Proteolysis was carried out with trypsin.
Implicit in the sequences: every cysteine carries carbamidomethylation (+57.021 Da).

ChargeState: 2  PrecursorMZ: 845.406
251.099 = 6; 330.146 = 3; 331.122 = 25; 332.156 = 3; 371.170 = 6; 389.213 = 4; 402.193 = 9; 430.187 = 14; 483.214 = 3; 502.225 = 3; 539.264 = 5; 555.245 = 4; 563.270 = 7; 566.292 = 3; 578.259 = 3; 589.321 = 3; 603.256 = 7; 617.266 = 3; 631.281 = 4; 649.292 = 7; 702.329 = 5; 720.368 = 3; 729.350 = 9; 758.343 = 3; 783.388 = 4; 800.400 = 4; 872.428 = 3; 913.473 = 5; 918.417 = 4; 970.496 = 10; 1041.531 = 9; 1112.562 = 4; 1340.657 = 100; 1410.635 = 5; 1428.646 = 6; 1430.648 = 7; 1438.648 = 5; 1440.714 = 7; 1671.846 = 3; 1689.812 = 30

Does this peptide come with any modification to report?
No reportable modification.

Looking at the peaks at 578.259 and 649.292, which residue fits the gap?
gap=71.033; residue=alanine (A); residue mass=71.037

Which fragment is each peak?
y5: 566.292
y6: 729.350
y7: 800.400
y8: 913.473
y9: 970.496
y10: 1041.531
y11: 1112.562
y13: 1340.657
y14^2: 720.368
b2: 251.099
b5: 578.259
b6: 649.292
b3-H2O: 332.156
b6-H2O: 631.281
b7-H2O: 702.329
b9-H2O: 872.428
prec: 1689.812
PMAA internal: 371.170

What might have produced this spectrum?
YSVPMAAGLAYNYAAK, 99%